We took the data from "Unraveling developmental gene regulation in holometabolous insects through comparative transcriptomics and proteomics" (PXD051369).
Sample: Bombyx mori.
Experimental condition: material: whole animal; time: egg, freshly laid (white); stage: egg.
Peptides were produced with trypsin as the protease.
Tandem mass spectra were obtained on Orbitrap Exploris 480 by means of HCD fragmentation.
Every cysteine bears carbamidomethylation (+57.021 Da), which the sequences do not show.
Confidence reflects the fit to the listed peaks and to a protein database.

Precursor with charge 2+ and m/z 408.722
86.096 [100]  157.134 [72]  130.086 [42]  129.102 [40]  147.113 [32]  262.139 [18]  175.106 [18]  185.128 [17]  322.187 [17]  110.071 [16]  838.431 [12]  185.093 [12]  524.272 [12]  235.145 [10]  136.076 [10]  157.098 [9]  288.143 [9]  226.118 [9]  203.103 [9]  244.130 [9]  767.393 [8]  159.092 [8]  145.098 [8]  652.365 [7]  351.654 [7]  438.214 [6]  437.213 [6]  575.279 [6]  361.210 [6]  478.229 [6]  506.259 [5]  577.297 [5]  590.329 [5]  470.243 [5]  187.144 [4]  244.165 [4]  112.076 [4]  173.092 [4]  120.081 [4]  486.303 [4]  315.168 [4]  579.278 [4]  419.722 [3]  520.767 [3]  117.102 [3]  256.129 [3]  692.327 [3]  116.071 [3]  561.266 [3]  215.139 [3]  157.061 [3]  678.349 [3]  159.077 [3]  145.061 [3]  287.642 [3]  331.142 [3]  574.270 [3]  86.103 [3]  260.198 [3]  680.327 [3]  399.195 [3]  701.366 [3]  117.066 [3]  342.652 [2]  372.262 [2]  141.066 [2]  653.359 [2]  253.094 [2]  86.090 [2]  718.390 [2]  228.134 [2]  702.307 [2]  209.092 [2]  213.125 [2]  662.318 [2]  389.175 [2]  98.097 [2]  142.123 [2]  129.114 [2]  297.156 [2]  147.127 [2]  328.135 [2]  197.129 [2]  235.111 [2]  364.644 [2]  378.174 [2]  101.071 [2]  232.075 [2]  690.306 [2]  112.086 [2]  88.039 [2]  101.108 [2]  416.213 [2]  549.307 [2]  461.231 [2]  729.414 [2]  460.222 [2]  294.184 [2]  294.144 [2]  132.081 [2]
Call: SGWNKPK
Estimated confidence: very high
Monoisotopic mass: 815.4290 Da
Share of listed intensity explained: 21%
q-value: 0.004
Cleavage: one end was not made by the enzyme
Labelled peaks: 101.11 = imm. K; 117.07 = a2; 129.10 = y1-H2O; 130.09 = y1-NH3; 145.06 = b2; 147.11 = y1; 159.09 = imm. W; 235.15 = y4-NH3++; 244.17 = y2; 331.14 = b3; 372.26 = y3; 486.30 = y4; 729.41 = y6